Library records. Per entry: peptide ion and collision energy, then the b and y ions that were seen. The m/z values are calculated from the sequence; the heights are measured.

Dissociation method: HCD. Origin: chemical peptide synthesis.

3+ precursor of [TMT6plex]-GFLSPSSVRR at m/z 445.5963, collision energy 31
166.114: 2.00 [y2^2+]
175.119: 74.02 [y1]
215.648: 6.00 [y3^2+]
259.164: 8.00 [y4^2+]
287.192: 10.00 [b1]
302.680: 2.00 [y5^2+]
331.220: 5.00 [y2]
351.206: 77.00 [y6^2+]
394.722: 22.00 [y7^2+]
430.288: 5.00 [y3]
434.260: 96.00 [b2]
451.264: 9.00 [y8^2+]
517.320: 29.00 [y4]
524.799: 8.00 [y9^2+]
547.344: 100.00 [b3]
580.835: 45.00 [b9^2+]
604.353: 24.00 [y5]
634.376: 93.02 [b4]
701.405: 31.01 [y6]
788.437: 10.00 [y7]
818.461: 4.00 [b6]
905.493: 5.00 [b7]
1004.561: 4.00 [b8]

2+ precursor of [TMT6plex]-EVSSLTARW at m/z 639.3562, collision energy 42
205.097: 22.00 [y1]
359.213: 87.01 [b1]
361.198: 13.00 [y2]
458.281: 42.99 [b2]
545.313: 37.01 [b3]
632.345: 100.00 [b4]
745.429: 50.98 [b5]
820.431: 24.00 [y7]
846.477: 32.01 [b6]
919.500: 39.99 [y8]

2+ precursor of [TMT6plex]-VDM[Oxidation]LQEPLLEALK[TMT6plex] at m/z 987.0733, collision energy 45
329.239: 24.00 [b1]
376.276: 36.01 [y1]
444.266: 100.00 [b2]
489.360: 17.00 [y2]
560.397: 18.99 [y3]
591.301: 9.00 [b3]
689.440: 9.00 [y4]
704.385: 3.00 [b4]
802.524: 6.00 [y5]
832.444: 3.00 [b5]
915.608: 1.00 [y6]
961.486: 2.00 [b6]
1012.660: 8.00 [y7]

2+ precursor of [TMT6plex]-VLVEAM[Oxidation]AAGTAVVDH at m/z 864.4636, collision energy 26
156.077: 100.00 [y1]
271.104: 52.00 [y2]
329.239: 17.00 [b1]
370.172: 26.00 [y3]
442.323: 14.00 [b2]
469.241: 11.00 [y4]
540.278: 8.00 [y5]
541.391: 14.00 [b3]
670.434: 15.00 [b4]
698.347: 8.00 [y7]
741.471: 8.00 [b5]
769.384: 7.00 [y8]
840.421: 8.00 [y9]
888.506: 11.00 [b6]
959.543: 10.00 [b7]
1030.580: 13.00 [b8]
1188.650: 8.00 [b10]
1259.687: 12.00 [b11]
1286.604: 9.00 [y13]
1358.755: 15.00 [b12]
1457.823: 13.00 [b13]
1572.850: 29.00 [b14]

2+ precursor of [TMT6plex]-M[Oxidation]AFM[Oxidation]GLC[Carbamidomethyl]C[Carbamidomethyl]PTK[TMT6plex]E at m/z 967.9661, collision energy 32
377.206: 29.00 [b1]
448.243: 18.01 [b2]
505.318: 37.01 [y2]
595.311: 22.00 [b3]
606.366: 10.00 [y3]
703.419: 100.00 [y4]
863.449: 49.00 [y5]
912.452: 11.00 [b6]
1023.480: 71.00 [y6]
1136.564: 18.01 [y7]
1193.586: 74.02 [y8]
1232.513: 10.00 [b8]
1340.621: 15.00 [y9]
1487.689: 12.00 [y10]
1558.727: 12.00 [y11]

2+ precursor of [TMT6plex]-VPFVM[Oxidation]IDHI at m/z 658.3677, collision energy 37
269.161: 68.02 [y2]
329.239: 100.00 [b1]
384.188: 24.00 [y3]
426.291: 3.00 [b2]
497.272: 7.00 [y4]
573.360: 36.01 [b3]
592.820: 8.00 [b8^2+]
644.307: 3.00 [y5]
672.428: 54.00 [b4]
743.376: 1.00 [y6]
819.464: 17.00 [b5]
932.548: 4.00 [b6]
987.497: 7.00 [y8]
1047.575: 16.00 [b7]

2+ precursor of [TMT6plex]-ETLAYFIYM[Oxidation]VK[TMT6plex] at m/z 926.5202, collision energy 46
359.213: 77.98 [b1]
376.276: 41.99 [y1]
460.260: 93.02 [b2]
475.344: 16.00 [y2]
573.345: 74.02 [b3]
644.382: 100.00 [b4]
807.445: 41.99 [b5]
954.513: 14.00 [b6]
1067.597: 3.00 [b7]

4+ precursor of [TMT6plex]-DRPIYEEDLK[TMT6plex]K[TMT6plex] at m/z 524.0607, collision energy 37
251.153: 6.00 [b2^2+]
345.197: 3.00 [b1]
367.270: 1.00 [y2^2+]
376.276: 6.00 [y1]
423.812: 15.00 [y3^2+]
437.753: 2.00 [b5^2+]
481.326: 4.00 [y4^2+]
501.298: 2.00 [b2]
502.274: 100.00 [b6^2+]
545.847: 8.00 [y5^2+]
566.795: 2.00 [b7^2+]
573.322: 2.00 [b10^3+]
583.682: 3.00 [y10^3+]
610.369: 10.00 [y6^2+]
624.309: 14.00 [b8^2+]
691.900: 13.00 [y7^2+]
796.969: 5.00 [y9^2+]
1247.611: 2.00 [b8]

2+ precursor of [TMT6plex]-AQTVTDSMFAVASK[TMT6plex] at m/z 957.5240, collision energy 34
301.207: 56.01 [b1]
376.276: 54.98 [y1]
429.266: 64.99 [b2]
463.308: 77.00 [y2]
530.314: 58.01 [b3]
534.345: 100.00 [y3]
629.382: 60.01 [b4]
633.413: 41.99 [y4]
704.450: 40.99 [y5]
730.430: 24.00 [b5]
845.457: 96.00 [b6]
851.519: 32.01 [y6]
932.489: 28.00 [b7]
982.559: 14.00 [y7]
1063.529: 31.01 [b8]
1069.591: 58.98 [y8]
1184.618: 16.00 [y9]
1210.598: 26.00 [b9]
1281.635: 37.99 [b10]
1285.666: 38.99 [y10]
1380.703: 29.00 [b11]
1384.734: 16.00 [y11]
1451.740: 15.00 [b12]
1485.782: 15.00 [y12]
1538.772: 5.00 [b13]
1613.841: 7.00 [y13]

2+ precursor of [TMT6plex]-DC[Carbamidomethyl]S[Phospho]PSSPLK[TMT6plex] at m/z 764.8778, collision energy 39
345.197: 100.00 [b1]
376.276: 91.99 [y1]
489.360: 11.00 [y2]
505.228: 30.00 [b2]
586.413: 95.02 [y3]
673.445: 28.00 [y4]
760.477: 9.00 [y5]
857.529: 45.00 [y6]

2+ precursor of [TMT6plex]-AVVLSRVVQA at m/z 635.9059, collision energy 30
218.114: 23.00 [y2]
301.207: 66.02 [b1]
317.182: 10.00 [y3]
400.276: 50.98 [b2]
428.284: 32.01 [b6^2+]
477.819: 18.99 [b7^2+]
499.344: 33.01 [b3]
527.353: 35.01 [b8^2+]
591.382: 100.00 [b9^2+]
612.428: 38.99 [b4]
659.383: 15.00 [y6]
699.460: 11.00 [b5]
772.468: 31.01 [y7]
871.536: 46.00 [y8]
970.604: 58.98 [y9]

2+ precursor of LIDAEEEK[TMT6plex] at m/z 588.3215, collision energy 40
227.175: 33.01 [b2]
342.202: 39.99 [b3]
376.276: 100.00 [y1]
413.239: 2.00 [b4]
505.318: 66.99 [y2]
634.361: 74.02 [y3]
763.404: 37.99 [y4]
834.441: 38.99 [y5]
949.468: 73.00 [y6]
1062.552: 3.00 [y7]

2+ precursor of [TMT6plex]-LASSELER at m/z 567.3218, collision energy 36
175.119: 100.00 [y1]
304.162: 6.00 [y2]
343.254: 33.01 [b1]
414.291: 18.01 [b2]
417.246: 34.01 [y3]
501.323: 15.00 [b3]
588.355: 21.00 [b4]
633.320: 5.00 [y5]
717.398: 95.02 [b5]
720.352: 15.00 [y6]
791.389: 42.99 [y7]
830.482: 37.01 [b6]
959.525: 34.01 [b7]

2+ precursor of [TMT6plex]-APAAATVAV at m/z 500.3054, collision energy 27
118.086: 9.84 [y1]
189.123: 39.36 [y2]
288.192: 6.56 [y3]
301.207: 4.92 [b1]
469.297: 13.11 [b3]
540.334: 24.58 [b4]
611.371: 44.26 [b5]
712.419: 100.00 [b6]
811.488: 24.58 [b7]
882.525: 11.47 [b8]